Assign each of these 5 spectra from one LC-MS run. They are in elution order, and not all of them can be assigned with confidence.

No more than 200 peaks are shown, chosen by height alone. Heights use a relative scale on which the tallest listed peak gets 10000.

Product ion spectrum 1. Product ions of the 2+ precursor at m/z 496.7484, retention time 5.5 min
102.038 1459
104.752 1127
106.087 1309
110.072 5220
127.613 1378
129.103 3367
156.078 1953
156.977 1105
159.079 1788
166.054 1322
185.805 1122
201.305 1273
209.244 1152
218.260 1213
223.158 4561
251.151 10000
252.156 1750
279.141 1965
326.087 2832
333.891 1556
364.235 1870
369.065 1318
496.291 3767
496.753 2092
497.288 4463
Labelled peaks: none made
Ranked matches: no reliable match

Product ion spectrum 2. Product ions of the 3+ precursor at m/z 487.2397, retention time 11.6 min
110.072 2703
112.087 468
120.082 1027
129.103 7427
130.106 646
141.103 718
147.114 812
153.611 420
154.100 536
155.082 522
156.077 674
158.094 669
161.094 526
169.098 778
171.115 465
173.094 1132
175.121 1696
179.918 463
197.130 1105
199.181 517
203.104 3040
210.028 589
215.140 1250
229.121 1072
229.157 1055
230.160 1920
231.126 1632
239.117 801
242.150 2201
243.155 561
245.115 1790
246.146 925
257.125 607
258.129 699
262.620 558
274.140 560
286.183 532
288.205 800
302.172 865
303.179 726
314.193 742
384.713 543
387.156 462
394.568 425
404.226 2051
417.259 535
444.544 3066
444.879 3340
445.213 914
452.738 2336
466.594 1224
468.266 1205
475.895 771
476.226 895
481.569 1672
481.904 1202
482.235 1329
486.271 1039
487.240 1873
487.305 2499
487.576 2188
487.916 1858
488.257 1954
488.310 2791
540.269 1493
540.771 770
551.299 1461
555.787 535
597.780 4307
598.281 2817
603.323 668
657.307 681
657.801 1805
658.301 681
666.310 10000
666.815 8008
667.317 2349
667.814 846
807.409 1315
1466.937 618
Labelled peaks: y11^2 (666.310), y11^2 iso1 (666.815), y10^2 (597.780), y11^3 iso1 (444.879), y11^3 (444.544), y10^2 iso1 (598.281), imm(H) (110.072), y11^2 iso2 (667.317), precursor^3 iso1 (487.576), y4 (404.226), precursor^3 (487.240), y11-17^2 (657.801), y1 (175.121), precursor-17^3 (481.569), y9^2 (540.269), y5 (551.299), precursor-17^3 iso2 (482.235), precursor-17^3 iso1 (481.904), imm(F) (120.082), y11^3 iso2 (445.213), y11^2 iso3 (667.814), y9^2 iso1 (540.771), y11-18^2 (657.307), y11-17^2 iso1 (658.301), y1-17 (158.094), imm(R-17) (112.087)
Ranked matches: {"KHDRDQEFTAGR": "98%"}
PTMs: none
Precursor error: +0.6 ppm

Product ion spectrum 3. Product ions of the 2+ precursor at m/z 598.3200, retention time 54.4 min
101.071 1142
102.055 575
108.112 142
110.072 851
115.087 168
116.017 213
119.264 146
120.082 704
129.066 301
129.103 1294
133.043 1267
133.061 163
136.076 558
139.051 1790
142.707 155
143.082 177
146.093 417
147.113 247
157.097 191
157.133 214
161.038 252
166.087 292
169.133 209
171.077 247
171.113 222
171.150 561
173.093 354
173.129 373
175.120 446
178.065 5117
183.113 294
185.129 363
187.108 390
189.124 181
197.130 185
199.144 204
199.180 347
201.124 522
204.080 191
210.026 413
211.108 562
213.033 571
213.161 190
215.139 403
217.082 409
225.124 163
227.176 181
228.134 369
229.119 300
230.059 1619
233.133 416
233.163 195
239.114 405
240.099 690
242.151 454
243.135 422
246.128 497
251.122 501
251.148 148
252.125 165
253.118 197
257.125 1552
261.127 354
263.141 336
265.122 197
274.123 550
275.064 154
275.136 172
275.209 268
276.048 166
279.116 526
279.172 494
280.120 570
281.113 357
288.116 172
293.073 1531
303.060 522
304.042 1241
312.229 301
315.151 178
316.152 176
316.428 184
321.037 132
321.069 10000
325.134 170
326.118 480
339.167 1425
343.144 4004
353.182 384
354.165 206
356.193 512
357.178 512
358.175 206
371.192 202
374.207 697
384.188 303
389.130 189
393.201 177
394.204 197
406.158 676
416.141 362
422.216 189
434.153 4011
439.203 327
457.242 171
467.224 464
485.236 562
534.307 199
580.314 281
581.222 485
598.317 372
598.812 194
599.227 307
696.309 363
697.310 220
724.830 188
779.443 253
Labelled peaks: none made
Ranked matches: unidentified

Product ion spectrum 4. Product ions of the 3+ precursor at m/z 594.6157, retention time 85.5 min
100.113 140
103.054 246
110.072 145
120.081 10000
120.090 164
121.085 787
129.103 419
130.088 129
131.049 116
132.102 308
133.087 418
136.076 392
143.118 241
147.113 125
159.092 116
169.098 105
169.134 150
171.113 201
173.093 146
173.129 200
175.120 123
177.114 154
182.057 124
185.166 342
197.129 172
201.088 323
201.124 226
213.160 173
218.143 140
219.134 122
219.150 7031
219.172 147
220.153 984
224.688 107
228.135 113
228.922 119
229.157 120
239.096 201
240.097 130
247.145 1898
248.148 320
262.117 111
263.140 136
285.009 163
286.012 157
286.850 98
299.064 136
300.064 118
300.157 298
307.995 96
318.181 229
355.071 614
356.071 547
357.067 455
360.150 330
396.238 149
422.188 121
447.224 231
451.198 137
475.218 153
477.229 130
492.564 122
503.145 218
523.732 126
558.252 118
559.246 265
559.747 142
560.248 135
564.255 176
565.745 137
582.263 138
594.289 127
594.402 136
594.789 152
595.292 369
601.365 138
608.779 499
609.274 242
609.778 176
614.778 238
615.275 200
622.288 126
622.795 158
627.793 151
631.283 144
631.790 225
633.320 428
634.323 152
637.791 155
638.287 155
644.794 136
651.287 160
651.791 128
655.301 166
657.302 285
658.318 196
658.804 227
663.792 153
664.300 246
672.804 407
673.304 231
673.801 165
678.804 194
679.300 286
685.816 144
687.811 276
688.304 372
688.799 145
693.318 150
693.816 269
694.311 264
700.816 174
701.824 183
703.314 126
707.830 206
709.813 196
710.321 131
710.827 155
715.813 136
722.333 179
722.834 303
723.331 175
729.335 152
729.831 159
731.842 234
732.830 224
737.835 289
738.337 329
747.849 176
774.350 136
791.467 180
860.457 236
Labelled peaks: none made
Ranked matches: unknown

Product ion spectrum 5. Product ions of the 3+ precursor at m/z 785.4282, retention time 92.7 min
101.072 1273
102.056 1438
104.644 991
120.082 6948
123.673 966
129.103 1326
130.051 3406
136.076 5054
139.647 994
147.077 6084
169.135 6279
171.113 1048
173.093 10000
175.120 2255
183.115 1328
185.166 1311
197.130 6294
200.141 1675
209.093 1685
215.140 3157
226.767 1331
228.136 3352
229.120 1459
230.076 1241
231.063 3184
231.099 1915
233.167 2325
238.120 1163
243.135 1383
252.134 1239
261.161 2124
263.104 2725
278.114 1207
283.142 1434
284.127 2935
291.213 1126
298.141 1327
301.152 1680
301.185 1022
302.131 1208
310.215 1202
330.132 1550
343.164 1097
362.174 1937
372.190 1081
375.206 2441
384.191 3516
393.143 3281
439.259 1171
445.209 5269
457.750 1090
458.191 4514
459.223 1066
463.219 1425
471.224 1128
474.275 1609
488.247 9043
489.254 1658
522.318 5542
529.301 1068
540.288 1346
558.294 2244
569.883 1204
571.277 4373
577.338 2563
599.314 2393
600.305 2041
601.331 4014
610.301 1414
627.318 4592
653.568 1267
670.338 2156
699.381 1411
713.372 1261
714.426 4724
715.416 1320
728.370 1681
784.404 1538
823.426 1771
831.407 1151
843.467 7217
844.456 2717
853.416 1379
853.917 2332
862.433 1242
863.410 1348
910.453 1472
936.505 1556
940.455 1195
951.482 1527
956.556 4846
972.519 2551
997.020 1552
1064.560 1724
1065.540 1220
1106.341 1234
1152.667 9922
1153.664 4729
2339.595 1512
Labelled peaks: y10 (1152.667), y4 (488.247), y7 (843.467), imm(F) (120.082), b4-18 (445.209), y8 (956.556), y10 iso1 (1153.664), y6 (714.426), y5 (601.331), internal-PSAQ (384.191), b2 (263.104), y1 (175.120), b5-18 (558.294), b3 (362.174), y4 iso1 (489.254), imm(E) (102.056), b4 (463.219), imm(Q) (101.072), internal-PVI (310.215), internal-PVIE (439.259), y4-17 (471.224), internal-QSGV (372.190)
Ranked matches: {"FDVTIPSAQSGVPVIEIIPSER": "90%"}
PTMs: none
Precursor error: +4.2 ppm

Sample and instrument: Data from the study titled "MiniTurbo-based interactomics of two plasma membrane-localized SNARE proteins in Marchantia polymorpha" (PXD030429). Sample from Marchantia polymorpha. Streptavidin or Myc-Trap pulldown, on-bead trypsin digestion, stage-tip desalting; nanoLC C18 (EASY-nLC) coupled to Q Exactive (Plus), DDA Top10/Top15 HCD. Digestion was done with trypsin. Spectra from Q Exactive, fragmentation method HCD.